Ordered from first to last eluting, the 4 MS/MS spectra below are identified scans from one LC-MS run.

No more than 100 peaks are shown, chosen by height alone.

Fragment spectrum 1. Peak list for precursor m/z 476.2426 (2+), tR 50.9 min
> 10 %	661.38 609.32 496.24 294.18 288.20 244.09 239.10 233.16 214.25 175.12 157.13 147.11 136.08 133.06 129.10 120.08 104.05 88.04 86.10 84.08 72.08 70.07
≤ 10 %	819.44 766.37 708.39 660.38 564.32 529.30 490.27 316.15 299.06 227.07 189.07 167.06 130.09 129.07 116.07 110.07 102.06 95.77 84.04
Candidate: DQVLSDFK (99%)
Theoretical neutral mass: 950.4709 Da | Bond coverage: 5 of 7 | From protein: VWFD domain-containing protein (DPMN_105036, A0A9D4H8U5) | Residues: 1259-1266 | Protein's organism: Dreissena polymorpha
What each peak is: Imm-V (72.08), Imm-Q-NH3 (84.04), Imm-K-NH3 (84.08), Imm-L/I (86.10), a1 (88.04), Imm-F (120.08), y1-H2O (129.10), y1-NH3 (130.09), y1 (147.11), b2-NH3 (227.07), b2 (244.09), y2 (294.18), y4 (496.24), y5 (609.32), y6 (708.39)

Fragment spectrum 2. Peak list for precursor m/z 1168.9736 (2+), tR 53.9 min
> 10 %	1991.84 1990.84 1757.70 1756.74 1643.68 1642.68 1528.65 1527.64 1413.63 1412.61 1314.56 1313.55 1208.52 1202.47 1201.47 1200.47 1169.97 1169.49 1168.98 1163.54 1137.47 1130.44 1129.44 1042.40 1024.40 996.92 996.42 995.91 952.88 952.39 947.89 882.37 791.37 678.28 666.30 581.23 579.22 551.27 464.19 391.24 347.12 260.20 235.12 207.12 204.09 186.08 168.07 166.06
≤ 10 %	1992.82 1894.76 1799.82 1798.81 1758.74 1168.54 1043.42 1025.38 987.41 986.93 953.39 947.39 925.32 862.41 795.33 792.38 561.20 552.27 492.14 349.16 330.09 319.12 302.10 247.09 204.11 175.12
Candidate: WC[Carbamidomethyl]PHNDDVIASC[Carbamidomethyl]SEDC[Carbamidomethyl]MIK (99%)
Theoretical neutral mass: 2335.9330 Da | Bond coverage: 16 of 18 | From protein: Coronin (DPMN_178952, A0A9D4EDQ1) | Residues: 88-106 | Protein's organism: Dreissena polymorpha
What each peak is: internal PH-CO (207.12), internal PH (235.12), y2 (260.20), a2 (319.12), b2 (347.12), internal PHN (349.16), y3 (391.24), internal PHND (464.19), y4 (551.27), y4 isotope (552.27), b4 (581.23), y5 (666.30), internal PHNDDV (678.28), y6 (795.33), y7 (882.37), b7 (925.32), y16++ (947.39), y17-H2O++ (986.93), y17-NH3++ (987.41), y17++ (995.91), y17++ isotope (996.42), y17++ 2nd isotope (996.92), b8 (1024.40), y8-NH3 (1025.38), y8 (1042.40), y9 (1129.44), y9 isotope (1130.44), b9 (1137.47), p++ (1168.98), y10 (1200.47), y10 isotope (1201.47), y10 2nd isotope (1202.47), b10 (1208.52), y11 (1313.55), y11 isotope (1314.56), y12 (1412.61), y13 (1527.64), y13 isotope (1528.65), y14 (1642.68), y14 isotope (1643.68), y15 (1756.74), y17 (1990.84), y17 isotope (1991.84)

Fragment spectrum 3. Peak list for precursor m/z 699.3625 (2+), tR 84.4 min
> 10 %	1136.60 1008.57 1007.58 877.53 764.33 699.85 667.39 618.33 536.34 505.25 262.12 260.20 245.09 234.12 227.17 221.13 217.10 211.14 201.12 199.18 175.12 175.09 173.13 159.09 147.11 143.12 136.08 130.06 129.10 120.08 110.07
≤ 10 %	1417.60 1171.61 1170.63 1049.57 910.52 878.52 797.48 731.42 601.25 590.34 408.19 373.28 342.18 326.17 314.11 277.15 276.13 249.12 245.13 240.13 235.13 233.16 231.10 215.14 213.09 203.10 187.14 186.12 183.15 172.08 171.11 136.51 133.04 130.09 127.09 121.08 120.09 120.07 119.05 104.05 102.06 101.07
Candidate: NFSGDPLMYLLK (99%)
Theoretical neutral mass: 1396.7061 Da | Bond coverage: 8 of 11 | From protein: ELMO domain-containing protein (DPMN_175949, A0A9D4E635) | Residues: 132-143 | Protein's organism: Dreissena polymorpha
What each peak is: Imm-M (104.05), Imm-F (120.08), Imm-F isotope (121.08), y1-H2O (129.10), y1-NH3 (130.09), Imm-Y (136.08), y1 (147.11), internal PL-CO (183.15), internal LL-CO (199.18), internal PL (211.14), internal DP (213.09), internal LL (227.17), a2 (234.12), a2 isotope (235.13), b2-NH3 (245.09), internal LM (245.13), y2 (260.20), b2 (262.12), internal YL (277.15), internal DPL (326.17), internal PLM (342.18), y3 (373.28), internal LMY (408.19), internal PLMY (505.25), y4 (536.34), y5 (667.39), internal PLMYLL (731.42), y7 (877.53), y9 (1049.57), y10 (1136.60)

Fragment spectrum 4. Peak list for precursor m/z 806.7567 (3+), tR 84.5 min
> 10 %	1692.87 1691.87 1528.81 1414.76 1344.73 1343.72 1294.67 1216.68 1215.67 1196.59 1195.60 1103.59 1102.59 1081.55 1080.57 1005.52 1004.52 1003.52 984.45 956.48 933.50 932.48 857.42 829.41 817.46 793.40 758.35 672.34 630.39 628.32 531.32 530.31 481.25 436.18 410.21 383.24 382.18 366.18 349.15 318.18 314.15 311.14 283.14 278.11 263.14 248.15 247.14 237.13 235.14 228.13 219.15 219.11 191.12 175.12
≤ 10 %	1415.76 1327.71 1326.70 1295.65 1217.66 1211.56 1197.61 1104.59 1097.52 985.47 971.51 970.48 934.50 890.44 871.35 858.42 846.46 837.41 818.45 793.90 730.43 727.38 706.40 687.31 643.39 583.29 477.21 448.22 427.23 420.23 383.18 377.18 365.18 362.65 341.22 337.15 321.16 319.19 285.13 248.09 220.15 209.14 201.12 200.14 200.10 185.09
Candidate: VFAFYVYNAQLVADSSIFHVK (99%)
Theoretical neutral mass: 2417.2420 Da | Bond coverage: 16 of 20
What each peak is: internal FA-CO (191.12), internal AQ (200.10), internal SI (201.12), internal HV-CO (209.14), internal FA (219.11), a2 (219.15), a2 isotope (220.15), internal YV-CO (235.14), internal HV (237.13), b2 (247.14), b2 isotope (248.15), internal YV (263.14), internal YN (278.11), internal FY-CO (283.14), internal FH (285.13), internal FY (311.14), internal NAQ (314.15), b3 (318.18), b3 isotope (319.19), internal QLV (341.22), internal YNA (349.15), internal FAF (366.18), internal VYN (377.18), internal AFY (382.18), internal AFY isotope (383.18), y3 (383.24), internal FYV (410.21), internal NAQL (427.23), internal VYNA (448.22), internal YNAQ (477.21), internal AFYV (481.25), y4 (530.31), b5 (628.32), y5 (643.39), b6 (727.38), y6 (730.43), y7 (817.46), b7 (890.44), y8 (932.48), y9 (1003.52), y9 isotope (1004.52), y9 2nd isotope (1005.52), y10 (1102.59), y10 isotope (1103.59), y10 2nd isotope (1104.59), y11 (1215.67), y11 isotope (1216.68), y12-NH3 (1326.70), y12-NH3 isotope (1327.71), y12 (1343.72), y12 isotope (1344.73), y13 (1414.76), y13 isotope (1415.76), y14 (1528.81), y15 (1691.87), y15 isotope (1692.87)

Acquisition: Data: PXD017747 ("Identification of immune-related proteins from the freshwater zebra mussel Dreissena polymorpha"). The sample originates from Dreissena polymorpha. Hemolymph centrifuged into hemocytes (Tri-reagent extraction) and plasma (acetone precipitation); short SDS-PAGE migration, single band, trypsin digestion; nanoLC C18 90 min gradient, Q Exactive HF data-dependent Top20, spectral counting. Cleavage enzyme: trypsin. MS instrument: Q Exactive HF.